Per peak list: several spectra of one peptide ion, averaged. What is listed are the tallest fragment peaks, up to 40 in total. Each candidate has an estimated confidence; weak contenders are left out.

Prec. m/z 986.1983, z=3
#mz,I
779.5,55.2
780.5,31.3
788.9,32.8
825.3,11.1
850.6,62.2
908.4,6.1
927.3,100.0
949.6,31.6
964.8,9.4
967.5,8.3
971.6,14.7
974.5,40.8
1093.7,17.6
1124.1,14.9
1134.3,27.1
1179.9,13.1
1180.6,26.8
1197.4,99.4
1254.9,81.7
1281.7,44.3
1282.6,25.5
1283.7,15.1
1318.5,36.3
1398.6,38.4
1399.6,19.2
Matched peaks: b20 2+ 1197.4 | y5 850.6 | y4 779.5 | y9 1281.7 | b12 2+ or y19 3+ 788.9 | b6 949.6 | y4 iso1 780.5 | y8 1180.6 | y9 iso1 1282.6 | y7 1093.7 | b19-H2O 2+ or y18-H2O 2+ 1124.1
Best match: [iTRAQ8plex]-AC[Carbamidomethyl]GVTRPVIAC[Carbamidomethyl]SVTSNEASQLK[iTRAQ8plex]
Match confidence: high
Other candidates: none in contention
PTMs: an iTRAQ 8-plex tag on the N-terminus, carbamidomethylation on C2, carbamidomethylation on C11 and an iTRAQ 8-plex tag on K22 | Formula: C110[13C]14H214N36[15N]2O40S2 | Calculated monoisotopic mass: 2955.5731 Da | Intensity explained: 51% | Backbone bonds with an ion: 7 of 21 | Residues the ladder does not order: A1-R6, P7-V13, N16-E17, S19-Q20, L21-K22

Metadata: Organism of origin: Arabidopsis thaliana. Frag. method: CID. Fragments were measured at unit resolution, so match them within 0.5 m/z.